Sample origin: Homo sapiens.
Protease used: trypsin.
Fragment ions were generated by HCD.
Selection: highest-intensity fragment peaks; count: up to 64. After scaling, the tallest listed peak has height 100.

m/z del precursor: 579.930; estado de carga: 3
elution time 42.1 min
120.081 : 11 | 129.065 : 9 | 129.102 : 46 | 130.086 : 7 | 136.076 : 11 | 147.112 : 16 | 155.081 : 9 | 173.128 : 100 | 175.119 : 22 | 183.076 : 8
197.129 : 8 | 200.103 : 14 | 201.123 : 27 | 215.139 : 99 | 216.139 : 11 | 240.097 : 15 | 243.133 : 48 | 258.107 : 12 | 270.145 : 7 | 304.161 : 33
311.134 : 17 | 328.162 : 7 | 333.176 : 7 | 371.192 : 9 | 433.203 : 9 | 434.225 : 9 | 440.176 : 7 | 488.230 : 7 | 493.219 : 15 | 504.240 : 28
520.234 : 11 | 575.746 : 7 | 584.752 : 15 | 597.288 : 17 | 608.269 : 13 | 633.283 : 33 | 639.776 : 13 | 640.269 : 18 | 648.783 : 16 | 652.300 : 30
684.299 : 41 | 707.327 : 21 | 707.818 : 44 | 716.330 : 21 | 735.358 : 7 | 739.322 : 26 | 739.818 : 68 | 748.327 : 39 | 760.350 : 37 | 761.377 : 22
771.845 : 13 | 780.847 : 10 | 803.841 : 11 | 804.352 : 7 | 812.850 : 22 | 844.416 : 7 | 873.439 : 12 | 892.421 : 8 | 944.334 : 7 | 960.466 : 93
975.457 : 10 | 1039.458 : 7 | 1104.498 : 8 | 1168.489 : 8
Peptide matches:
* LEQAQEM[Oxidation]MKEAEER: 90%
* LEQAQEMM[Oxidation]KEAEER: 10%
Too few site-determining ions to place the modification firmly.
Modifications: oxidation on M7 | Elemental formula: C69H116N20O28S2 | Theoretical neutral mass: 1736.7709 Da | Share of listed intensity explained: 55% | Cleavages seen: 13 of 13
Fragment matches under the best match: 175.119: y(1), 304.161: y(2), 433.203: y(3), 504.240: y(4), 633.283: y(5), 761.377: y(6), 892.421: y(7), 1039.458: y(8), 520.234: y(8)++, 1168.489: y(9), 584.752: y(9)++, 648.783: y(10)++, 684.299: y(11)++, 748.327: y(12)++, 812.850: y(13)++, 243.133: b(2), 371.192: b(3), 975.457: y(8)-CH4SO, 488.230: y(8)-CH4SO++, 1104.498: y(9)-CH4SO, 575.746: y(9)-H2O++, 639.776: y(10)-H2O++, 640.269: y(10)-NH3++, 652.300: y(11)-CH4SO++, 716.330: y(12)-CH4SO++, 739.322: y(12)-H2O++, 739.818: y(12)-NH3++, 780.847: y(13)-CH4SO++, 803.841: y(13)-H2O++, 215.139: a(2), 200.103: int. QA, 240.097: int. EQ-H2O, 258.107: int. EQ, 328.162: int. QAQ